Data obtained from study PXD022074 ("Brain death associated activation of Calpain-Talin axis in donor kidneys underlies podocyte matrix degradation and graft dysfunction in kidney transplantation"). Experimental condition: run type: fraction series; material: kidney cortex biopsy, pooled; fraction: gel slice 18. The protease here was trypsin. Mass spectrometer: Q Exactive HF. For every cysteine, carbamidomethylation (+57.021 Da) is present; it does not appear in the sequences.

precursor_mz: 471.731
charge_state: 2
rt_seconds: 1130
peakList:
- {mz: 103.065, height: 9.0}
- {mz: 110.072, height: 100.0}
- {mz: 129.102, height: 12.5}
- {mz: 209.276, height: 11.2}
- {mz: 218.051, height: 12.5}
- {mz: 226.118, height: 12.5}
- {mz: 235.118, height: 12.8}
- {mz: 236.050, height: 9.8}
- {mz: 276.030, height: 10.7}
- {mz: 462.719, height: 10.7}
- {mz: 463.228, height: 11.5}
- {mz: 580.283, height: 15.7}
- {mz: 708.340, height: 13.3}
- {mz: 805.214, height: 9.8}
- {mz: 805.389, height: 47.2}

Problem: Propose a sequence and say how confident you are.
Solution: HPQYNQR 98%

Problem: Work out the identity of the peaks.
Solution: 580.283 [y4] | 708.340 [y5 +Q] | 805.389 [y6 +P] | 235.118 [b2 +HP] | 462.719 [parent-H2O++] | 226.118 [internal-PQ] | 110.072 [immonium H]